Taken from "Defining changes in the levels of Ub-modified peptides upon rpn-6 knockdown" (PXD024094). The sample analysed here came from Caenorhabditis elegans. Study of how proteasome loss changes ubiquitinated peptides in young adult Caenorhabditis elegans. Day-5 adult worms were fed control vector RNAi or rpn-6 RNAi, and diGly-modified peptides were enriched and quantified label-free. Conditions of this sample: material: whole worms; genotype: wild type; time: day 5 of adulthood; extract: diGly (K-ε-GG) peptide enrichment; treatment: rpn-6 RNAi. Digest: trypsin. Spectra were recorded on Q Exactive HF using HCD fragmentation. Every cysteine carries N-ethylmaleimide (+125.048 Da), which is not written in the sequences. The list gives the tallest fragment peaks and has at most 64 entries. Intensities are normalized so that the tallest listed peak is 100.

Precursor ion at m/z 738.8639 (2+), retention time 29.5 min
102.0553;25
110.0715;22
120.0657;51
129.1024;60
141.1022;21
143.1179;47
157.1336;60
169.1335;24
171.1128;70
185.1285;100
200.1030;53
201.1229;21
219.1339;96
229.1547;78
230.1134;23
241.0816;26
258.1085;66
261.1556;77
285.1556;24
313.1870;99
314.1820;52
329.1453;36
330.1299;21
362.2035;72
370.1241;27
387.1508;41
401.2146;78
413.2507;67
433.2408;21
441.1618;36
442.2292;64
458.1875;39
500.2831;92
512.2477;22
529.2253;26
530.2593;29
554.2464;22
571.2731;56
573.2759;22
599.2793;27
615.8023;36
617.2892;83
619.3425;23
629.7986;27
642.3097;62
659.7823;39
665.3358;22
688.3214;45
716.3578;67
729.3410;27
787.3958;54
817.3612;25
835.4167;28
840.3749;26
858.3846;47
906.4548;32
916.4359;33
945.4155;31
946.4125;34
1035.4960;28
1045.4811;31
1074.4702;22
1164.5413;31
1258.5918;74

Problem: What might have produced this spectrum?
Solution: {"LAQEEASESK[GG]AVT": 0.99}

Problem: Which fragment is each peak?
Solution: 185.1285 [b2]; 313.1870 [b3]; 219.1339 [y2]; 500.2831 [int. SK[GG]AV]; 401.2146 [int. SK[GG]A]; 1258.5918 [b11]; 413.2507 [int. K[GG]AV]; 442.2292 [b4]; 642.3097 [b6]; 157.1336 [a2]; 571.2731 [b5]; 120.0657 [y1]; 858.3846 [b8]; 387.1508 [int. QEE]; 458.1875 [int. AQEE]; 329.1453 [int. AQE]; 946.4125 [b9 isotope]; 906.4548 [y8]; 945.4155 [b9]; 1164.5413 [y10]; 530.2593 [int. ESK[GG]A]; 835.4167 [y7]; 1035.4960 [y9]; 629.7986 [b11 2+]; 729.3410 [b7]; 840.3749 [b8-H2O]; 102.0553 [y1-H2O]; 619.3425 [y5]; 554.2464 [b5-NH3]; 330.1299 [int. EEA]; 201.1229 [y2-H2O]

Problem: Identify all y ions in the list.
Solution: y1, y2, y5, y7, y8, y9 and y10.

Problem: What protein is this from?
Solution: Ankyrin repeat domain-containing protein (C18F10.7, Q18099), residues 294 to 306.

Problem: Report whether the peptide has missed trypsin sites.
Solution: None were missed.